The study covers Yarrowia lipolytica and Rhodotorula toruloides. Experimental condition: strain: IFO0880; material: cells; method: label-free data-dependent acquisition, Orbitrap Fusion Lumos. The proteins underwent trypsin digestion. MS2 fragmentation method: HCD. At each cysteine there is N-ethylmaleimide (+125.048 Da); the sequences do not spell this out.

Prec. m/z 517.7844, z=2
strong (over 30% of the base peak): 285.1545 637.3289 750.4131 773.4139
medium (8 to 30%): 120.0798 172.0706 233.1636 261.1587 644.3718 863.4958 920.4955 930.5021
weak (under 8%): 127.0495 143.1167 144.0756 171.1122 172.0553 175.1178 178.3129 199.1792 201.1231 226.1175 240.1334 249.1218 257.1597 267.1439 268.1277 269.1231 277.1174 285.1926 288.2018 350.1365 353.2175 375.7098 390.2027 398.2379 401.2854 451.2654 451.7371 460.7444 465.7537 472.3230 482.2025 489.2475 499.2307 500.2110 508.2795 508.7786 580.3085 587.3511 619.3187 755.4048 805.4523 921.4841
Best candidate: NGLLGEYIR
Estimated probability: 99%
Formula: C46H75N13O14; Share of listed intensity explained: 64%; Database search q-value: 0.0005
Ion assignments:
| m/z | ion |
|---|---|
| 175.1178 | y1 |
| 288.2018 | y2 |
| 451.2654 | y3 |
| 580.3085 | y4 |
| 637.3289 | y5 |
| 750.4131 | y6 |
| 375.7098 | y6(2+) |
| 863.4958 | y7 |
| 172.0706 | b2 |
| 285.1545 | b3 |
| 398.2379 | b4 |
| 619.3187 | y5-18 |
| 267.1439 | b3-18 |
| 268.1277 | b3-17 |
| 144.0756 | a2 |
| 257.1597 | a3 |
| 508.7786 | prec-18(2+) |
| 143.1167 | int. GL-28 |
| 171.1122 | int. GL |
| 350.1365 | int. GEY |